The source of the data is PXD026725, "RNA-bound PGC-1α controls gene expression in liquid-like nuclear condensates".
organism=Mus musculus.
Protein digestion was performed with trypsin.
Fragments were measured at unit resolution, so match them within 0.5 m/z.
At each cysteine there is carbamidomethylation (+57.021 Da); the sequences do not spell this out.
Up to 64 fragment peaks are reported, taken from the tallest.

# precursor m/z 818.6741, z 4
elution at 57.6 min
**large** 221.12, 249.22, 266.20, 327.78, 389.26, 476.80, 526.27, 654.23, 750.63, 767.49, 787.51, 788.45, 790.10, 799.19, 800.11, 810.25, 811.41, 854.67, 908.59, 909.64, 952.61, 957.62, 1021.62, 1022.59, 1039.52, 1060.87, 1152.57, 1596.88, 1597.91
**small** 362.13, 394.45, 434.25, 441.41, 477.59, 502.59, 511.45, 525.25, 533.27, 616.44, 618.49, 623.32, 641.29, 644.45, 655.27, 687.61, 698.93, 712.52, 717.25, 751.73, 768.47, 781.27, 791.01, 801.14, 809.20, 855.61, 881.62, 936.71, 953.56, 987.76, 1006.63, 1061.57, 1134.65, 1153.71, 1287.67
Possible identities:
1. HQPYQLNASLFTFQPPDSKDGLPQKSTVK (0.99)
PTMs: none; Mass error: -0.0 ppm; Share of listed intensity explained: 58%; Cleavages seen: 15 of 28; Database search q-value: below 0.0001; Source protein: Synaptopodin-2 (Synpo2, Q91YE8); Precursor neutral mass: 3270.667 Da; Order taken from the database: H1-Q2, P3-Y4, F11-T12, F13-Q14, P16-D17, S18-D20, G21-L22, P23-K25, S26-K29
Fragment matches: {"249.22": "b(2)-NH3", "266.20": "b(2)", "327.78": "b(5)²⁺", "394.45": "y(7)²⁺", "434.25": "y(4)", "441.41": "b(7)²⁺", "476.80": "b(8)²⁺", "526.27": "b(4)", "533.27": "y(15)³⁺", "644.45": "y(12)²⁺", "654.23": "b(5)", "655.27": "b(5) isotope", "750.63": "y(14)²⁺", "767.49": "b(6)", "768.47": "b(6) isotope", "787.51": "y(7)", "788.45": "y(7) isotope", "790.10": "y(15)-H2O²⁺", "799.19": "y(15)²⁺", "881.62": "b(7)", "936.71": "y(17)²⁺", "952.61": "b(8)", "953.56": "b(8) isotope", "957.62": "y(9)", "1039.52": "b(9)", "1060.87": "y(19)²⁺", "1134.65": "b(10)-H2O", "1152.57": "b(10)", "1153.71": "b(10) isotope", "1287.67": "y(12)", "1596.88": "y(15)", "1597.91": "y(15) isotope"}